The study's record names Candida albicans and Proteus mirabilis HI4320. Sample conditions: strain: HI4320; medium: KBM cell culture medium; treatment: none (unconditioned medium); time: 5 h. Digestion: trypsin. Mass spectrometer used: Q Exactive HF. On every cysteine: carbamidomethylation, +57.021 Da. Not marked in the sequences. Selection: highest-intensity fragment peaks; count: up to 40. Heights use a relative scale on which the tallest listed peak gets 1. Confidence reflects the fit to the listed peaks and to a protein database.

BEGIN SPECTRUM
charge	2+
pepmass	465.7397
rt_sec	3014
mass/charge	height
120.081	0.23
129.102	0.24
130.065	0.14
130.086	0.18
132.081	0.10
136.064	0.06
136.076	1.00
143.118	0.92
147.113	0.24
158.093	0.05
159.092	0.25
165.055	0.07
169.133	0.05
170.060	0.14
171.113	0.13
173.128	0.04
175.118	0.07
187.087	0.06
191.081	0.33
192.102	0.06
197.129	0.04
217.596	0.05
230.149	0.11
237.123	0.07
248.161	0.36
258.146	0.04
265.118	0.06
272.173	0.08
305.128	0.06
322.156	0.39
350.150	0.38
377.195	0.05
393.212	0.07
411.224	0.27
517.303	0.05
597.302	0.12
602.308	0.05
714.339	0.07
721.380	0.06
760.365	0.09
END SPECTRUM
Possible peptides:
1) AVYWYTK (near certain, 99%)
Molecular formula: C47H63N9O11
Theoretical neutral mass: 929.4647 Da
Mass error: +0.2 ppm
Explained intensity: 72%
Cleavages seen: 5 of 6
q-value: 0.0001
From protein: Exported protein (PMI0007, B4F2V3)
Location: 136-142
Marked peaks: {"147.113": "y1", "248.161": "y2", "411.224": "y3", "597.302": "y4", "760.365": "y5", "171.113": "b2", "129.102": "y1-18", "130.086": "y1-17", "230.149": "y2-18", "393.212": "y3-18", "143.118": "a2", "237.123": "int(YT-28)", "265.118": "int(YT)", "322.156": "int(YW-28)", "350.150": "int(YW)", "136.076": "imm(Y)", "159.092": "imm(W)"}